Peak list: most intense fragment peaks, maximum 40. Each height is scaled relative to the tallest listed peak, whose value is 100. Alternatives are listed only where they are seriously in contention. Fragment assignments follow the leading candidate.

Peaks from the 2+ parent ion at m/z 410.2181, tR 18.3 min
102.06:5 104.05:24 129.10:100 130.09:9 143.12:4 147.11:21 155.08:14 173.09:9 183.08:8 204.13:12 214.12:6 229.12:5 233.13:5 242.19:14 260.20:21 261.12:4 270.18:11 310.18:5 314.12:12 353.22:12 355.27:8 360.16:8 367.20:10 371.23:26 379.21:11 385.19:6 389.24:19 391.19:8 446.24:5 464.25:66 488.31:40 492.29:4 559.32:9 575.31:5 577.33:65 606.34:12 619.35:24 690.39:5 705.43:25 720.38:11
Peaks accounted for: {"147.11": "y1", "260.20": "y2", "389.24": "y3", "488.31": "y4", "619.35": "y5", "310.18": "y5++", "690.39": "y6", "129.10": "y1-H2O", "130.09": "y1-NH3", "242.19": "y2-H2O", "371.23": "y3-H2O", "183.08": "b2-H2O", "314.12": "b3-H2O", "102.06": "a1", "173.09": "a2", "360.16": "internal MVE", "104.05": "immonium M"}
Interpretation: EAMVEIK - 99%
Mods: none | Formula: C35H62N8O12S | Mass error: +1.0 ppm | Cleavages seen: 6 of 6 | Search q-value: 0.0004 | Source protein: succinate dehydrogenase (Celly_1407, F0RHX0) | Species: Cellulophaga lytica

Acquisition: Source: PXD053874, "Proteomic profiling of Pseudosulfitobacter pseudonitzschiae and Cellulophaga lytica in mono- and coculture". Species listed for the study: Cellulophaga lytica and Pseudosulfitobacter pseudonitzschiae. Sample details: material: cells from agar colonies; medium: RMAR agar (1.2% agar). Proteolysis: trypsin. Acquisition: HCD on Orbitrap Exploris 480.